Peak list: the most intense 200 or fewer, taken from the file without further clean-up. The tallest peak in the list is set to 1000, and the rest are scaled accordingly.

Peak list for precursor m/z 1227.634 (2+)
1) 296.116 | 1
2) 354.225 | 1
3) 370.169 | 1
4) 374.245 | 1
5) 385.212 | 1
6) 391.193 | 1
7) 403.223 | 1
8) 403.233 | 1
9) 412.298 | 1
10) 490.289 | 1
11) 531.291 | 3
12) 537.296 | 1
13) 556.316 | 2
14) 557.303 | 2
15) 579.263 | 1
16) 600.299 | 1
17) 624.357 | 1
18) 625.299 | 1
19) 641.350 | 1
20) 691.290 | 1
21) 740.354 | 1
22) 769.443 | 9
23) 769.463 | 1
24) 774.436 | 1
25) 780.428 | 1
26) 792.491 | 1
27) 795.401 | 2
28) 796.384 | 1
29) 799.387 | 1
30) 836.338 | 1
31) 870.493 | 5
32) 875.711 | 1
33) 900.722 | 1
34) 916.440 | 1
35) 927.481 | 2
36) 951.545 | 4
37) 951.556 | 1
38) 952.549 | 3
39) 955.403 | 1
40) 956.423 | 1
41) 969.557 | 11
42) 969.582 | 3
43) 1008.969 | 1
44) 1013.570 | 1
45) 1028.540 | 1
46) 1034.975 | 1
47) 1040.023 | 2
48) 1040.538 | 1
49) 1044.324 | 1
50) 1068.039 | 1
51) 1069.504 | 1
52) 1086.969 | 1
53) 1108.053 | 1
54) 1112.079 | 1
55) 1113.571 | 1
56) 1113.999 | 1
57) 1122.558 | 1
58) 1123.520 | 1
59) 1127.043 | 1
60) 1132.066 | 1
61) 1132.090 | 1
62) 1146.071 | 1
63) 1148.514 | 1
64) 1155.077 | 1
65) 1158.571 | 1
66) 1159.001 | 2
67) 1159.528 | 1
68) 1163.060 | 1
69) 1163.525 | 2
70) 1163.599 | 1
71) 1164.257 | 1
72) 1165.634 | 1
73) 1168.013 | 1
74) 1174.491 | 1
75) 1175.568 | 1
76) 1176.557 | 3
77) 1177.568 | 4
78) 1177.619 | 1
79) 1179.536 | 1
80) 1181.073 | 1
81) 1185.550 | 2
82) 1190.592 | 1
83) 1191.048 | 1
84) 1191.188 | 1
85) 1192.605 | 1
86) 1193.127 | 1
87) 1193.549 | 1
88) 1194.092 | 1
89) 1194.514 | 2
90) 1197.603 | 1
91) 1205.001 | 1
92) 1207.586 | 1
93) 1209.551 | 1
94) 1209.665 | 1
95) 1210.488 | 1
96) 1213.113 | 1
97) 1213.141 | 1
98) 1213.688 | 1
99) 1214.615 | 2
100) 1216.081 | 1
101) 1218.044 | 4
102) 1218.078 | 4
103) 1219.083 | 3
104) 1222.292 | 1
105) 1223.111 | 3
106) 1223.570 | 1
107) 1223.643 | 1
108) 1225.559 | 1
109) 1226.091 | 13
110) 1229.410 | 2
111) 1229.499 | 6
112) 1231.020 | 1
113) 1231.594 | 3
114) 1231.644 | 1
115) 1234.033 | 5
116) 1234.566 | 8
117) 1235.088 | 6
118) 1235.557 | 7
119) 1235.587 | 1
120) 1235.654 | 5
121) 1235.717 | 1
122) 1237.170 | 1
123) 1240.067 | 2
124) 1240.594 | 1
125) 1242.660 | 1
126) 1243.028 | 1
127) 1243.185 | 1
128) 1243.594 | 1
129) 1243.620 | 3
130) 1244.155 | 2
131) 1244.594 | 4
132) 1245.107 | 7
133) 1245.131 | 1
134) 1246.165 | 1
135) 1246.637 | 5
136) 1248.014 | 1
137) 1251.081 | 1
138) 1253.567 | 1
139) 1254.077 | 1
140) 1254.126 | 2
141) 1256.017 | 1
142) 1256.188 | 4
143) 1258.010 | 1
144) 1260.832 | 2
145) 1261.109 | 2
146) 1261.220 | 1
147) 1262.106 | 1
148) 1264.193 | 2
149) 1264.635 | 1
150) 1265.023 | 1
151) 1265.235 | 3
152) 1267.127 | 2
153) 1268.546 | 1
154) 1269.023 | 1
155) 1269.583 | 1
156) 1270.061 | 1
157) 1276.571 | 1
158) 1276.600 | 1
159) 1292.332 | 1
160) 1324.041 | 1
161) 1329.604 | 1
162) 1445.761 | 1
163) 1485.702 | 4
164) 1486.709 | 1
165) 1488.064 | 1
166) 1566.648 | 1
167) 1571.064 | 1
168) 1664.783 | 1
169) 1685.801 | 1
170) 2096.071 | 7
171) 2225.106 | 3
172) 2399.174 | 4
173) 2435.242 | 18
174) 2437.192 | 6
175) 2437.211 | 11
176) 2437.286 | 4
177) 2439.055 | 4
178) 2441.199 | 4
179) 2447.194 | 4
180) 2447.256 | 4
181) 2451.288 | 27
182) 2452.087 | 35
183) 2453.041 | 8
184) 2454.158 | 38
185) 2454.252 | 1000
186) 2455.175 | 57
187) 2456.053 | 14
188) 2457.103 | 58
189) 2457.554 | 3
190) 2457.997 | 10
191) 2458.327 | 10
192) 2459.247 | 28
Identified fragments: 403.233 [y3+] | 531.291 [y4+] | 537.296 [b5-H2O+] | 769.443 [b7+] | 795.401 [y6+] | 870.493 [b8+] | 951.556 [b9-H2O+] | 969.557 [b9+] | 1040.023 [y18-NH3++] | 1146.071 [b20-NH3++] | 1207.586 [y10-H2O+] | 1225.559 [y10+] | 1485.702 [y12+] | 1486.709 [y12+ iso1] | 1685.801 [y14+] | 2096.071 [y18+] | 2225.106 [y19+] | 2454.252 [precursor+]
Best candidate: TKEPVTLTVPYNQTSYTQQQK
Confidence: 0.60
Other possibilities: another sequence or form (confidence 0.40)

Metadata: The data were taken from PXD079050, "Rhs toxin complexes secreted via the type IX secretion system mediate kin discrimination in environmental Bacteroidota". Sample organism: Chryseobacterium nematophagum. Sample conditions: material: culture supernatant (secreted proteins); time: overnight culture; extract: TCA precipitation. Enzymatic digestion was performed using trypsin. The measurements were made on timsTOF HT.